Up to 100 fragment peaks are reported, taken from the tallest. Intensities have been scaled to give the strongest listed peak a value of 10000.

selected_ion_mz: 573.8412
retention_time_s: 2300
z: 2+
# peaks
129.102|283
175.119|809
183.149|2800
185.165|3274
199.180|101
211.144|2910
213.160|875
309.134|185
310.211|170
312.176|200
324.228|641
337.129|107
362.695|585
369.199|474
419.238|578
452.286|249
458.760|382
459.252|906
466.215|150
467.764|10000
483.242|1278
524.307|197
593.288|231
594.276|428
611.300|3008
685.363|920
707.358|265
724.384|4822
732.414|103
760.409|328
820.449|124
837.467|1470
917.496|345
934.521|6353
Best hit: VIPLIQNGHR
Chance of being right: 99%
Close rivals: nothing close
Monoisotopic mass: 1145.6669 Da; Precursor error: +0.8 ppm; Observed mass: 1145.668 Da; Order not fixed by the main ion series: none
Fragment assignments: y1 = 175.119 | internal-IP-CO = 183.149 | a2 = 185.165 | internal-IP = 211.144 | b2 = 213.160 | b3 = 310.211 | y2 = 312.176 | internal-IPL = 324.228 | y6²⁺ = 362.695 | y3 = 369.199 | y7²⁺ = 419.238 | internal-PLIQ = 452.286 | y8-NH3²⁺ = 459.252 | y4-NH3 = 466.215 | y8²⁺ = 467.764 | y4 = 483.242 | y9²⁺ = 524.307 | y5-NH3 = 594.276 | y5 = 611.300 | y6-NH3 = 707.358 | y6 = 724.384 | y7-NH3 = 820.449 | y7 = 837.467 | y8-NH3 = 917.496 | y8 = 934.521

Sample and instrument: The biological material was derived from Homo sapiens. How were the ions fragmented? By HCD.